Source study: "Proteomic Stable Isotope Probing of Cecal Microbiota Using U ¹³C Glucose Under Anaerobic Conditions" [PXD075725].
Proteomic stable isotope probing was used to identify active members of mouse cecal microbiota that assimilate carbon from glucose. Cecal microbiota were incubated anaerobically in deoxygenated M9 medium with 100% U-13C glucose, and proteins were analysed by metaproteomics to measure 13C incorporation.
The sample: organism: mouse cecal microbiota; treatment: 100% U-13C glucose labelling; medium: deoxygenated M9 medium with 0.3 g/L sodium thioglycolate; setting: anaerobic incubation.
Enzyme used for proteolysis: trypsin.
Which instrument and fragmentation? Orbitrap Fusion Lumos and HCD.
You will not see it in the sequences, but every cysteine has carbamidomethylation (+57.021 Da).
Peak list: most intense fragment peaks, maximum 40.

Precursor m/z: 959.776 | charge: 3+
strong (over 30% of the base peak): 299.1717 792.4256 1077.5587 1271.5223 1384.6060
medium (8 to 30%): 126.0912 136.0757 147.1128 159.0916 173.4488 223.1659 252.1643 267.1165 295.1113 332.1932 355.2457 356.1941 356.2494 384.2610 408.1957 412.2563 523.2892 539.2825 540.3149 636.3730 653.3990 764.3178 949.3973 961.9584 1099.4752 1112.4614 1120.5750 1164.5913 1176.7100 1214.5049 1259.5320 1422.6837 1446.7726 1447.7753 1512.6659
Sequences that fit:
1) MYIANATGCSSIWGNSSPSTPYTVNAK 90%
Formula: C124H189N33O42S2
Explained intensity: 43%
Cleavages seen: 9 of 26
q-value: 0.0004
Measured neutral mass: 2876.306 Da
Order taken from the database: M1-Y2, A4-W13, N15-S16, P18-T20, P21-V24, N25-A26
Fragment ions: y1 147.1128; y3 332.1932; y7 792.4256; y10 1077.5587; y10²⁺ 539.2825; y11 1164.5913; y14 1422.6837; b2 295.1113; b3 408.1957; b14 1512.6659; a2 267.1165; internal-IAN 299.1717; immonium Y 136.0757; immonium W 159.0916